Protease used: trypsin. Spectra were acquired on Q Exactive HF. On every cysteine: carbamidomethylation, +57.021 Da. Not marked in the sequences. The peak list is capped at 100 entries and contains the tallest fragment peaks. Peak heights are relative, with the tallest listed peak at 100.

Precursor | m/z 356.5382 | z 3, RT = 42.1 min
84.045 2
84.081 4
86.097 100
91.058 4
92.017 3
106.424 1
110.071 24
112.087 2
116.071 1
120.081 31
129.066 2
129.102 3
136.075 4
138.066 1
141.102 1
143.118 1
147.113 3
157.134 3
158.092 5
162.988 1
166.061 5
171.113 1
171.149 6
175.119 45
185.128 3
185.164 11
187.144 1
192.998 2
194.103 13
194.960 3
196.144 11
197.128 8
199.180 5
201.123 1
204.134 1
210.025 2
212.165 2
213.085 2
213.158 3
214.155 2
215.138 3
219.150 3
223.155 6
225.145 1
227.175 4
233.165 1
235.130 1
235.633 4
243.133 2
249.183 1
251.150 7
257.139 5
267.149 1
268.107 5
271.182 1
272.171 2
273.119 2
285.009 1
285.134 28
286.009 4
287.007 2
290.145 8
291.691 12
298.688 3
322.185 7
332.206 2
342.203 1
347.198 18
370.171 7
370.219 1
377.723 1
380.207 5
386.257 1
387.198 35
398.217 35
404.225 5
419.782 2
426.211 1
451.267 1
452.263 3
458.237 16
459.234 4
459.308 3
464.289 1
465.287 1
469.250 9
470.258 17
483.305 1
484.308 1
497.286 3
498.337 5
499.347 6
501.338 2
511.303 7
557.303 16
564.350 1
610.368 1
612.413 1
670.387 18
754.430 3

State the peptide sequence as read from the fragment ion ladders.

Precursor at m/z 356.5382 and 3+, hence neutral mass 1066.593 Da.

y series, read from the C-terminus, starting from water plus a proton (19.018):
y1 175.119: +156.101 = R
y2 290.145: +115.026 = D
y3 387.198: +97.053 = P
y4 458.237: +71.039 = A
y5 557.303: +99.066 = V
y6 670.387: +113.084 = L/I
Intact peptide (MH+) less the final y ion: 397.21 = residues left unassigned

b ions, from the N-terminus, starting at a proton (1.007):
b ion 398.217: +397.210 = residues left unassigned
b ion 511.303: +113.086 = L/I
b ion 610.368: +99.065 = V

Partial sequence: [gap 397.210]LVAPDR. I and L are not distinguished.

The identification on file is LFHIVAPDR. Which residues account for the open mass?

397.210 = LFH (calculated 397.211)
Its calculated mass is 1066.592 Da, and the precursor gives 1066.593.

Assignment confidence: 99%
Marked peaks: [(86.10, "immonium L/I"), (110.07, "immonium H"), (112.09, "immonium R-NH3"), (120.08, "immonium F"), (143.12, "int. VA-CO"), (158.09, "y1-NH3"), (171.11, "int. VA"), (175.12, "y1"), (185.16, "int. IV-CO"), (194.10, "y3++"), (213.09, "int. PD"), (213.16, "int. IV"), (223.16, "int. HI-CO"), (233.17, "a2"), (251.15, "int. HI"), (257.14, "int. FH-CO"), (273.12, "y2-NH3"), (285.13, "int. FH"), (290.15, "y2"), (370.17, "y3-NH3"), (370.22, "a3"), (380.21, "b3-H2O"), (387.20, "y3"), (398.22, "b3"), (404.23, "y7++"), (458.24, "y4"), (469.25, "y8-NH3++"), (483.31, "a4"), (497.29, "int. FHIV"), (511.30, "b4"), (557.30, "y5"), (610.37, "b5"), (670.39, "y6")]